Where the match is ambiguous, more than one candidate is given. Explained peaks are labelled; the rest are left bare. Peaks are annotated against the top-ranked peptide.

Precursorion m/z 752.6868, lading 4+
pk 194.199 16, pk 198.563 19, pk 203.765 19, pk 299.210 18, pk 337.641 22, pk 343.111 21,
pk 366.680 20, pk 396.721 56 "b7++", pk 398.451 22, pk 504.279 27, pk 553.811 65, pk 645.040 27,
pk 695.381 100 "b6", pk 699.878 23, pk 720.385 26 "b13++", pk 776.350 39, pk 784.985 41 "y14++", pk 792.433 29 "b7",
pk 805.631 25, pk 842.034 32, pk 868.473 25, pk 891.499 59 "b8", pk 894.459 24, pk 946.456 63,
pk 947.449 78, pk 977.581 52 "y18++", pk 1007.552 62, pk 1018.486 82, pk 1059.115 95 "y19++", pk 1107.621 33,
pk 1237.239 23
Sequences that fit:
1. RPLVNDPVYGSQLVTQLVNKVLLEGKK (0.60)
Neutral mass: 3006.718 Da

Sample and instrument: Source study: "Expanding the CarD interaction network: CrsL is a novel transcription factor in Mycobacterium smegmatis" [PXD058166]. Organism of origin: Mycolicibacterium smegmatis. The sample: material: cells; genotype: ApeB-FLAG; treatment: anhydrotetracycline induction; dose: 10 ng/mL anhydrotetracycline; time: stationary phase (24 h); medium: Middlebrook 7H9 with 0.2% glycerol and 0.05% Tween 80; extract: anti-FLAG immunoprecipitation eluate. Proteins were cut into peptides with trypsin. The mass spectrometer used was Orbitrap Fusion Lumos, with HCD as the fragmentation method.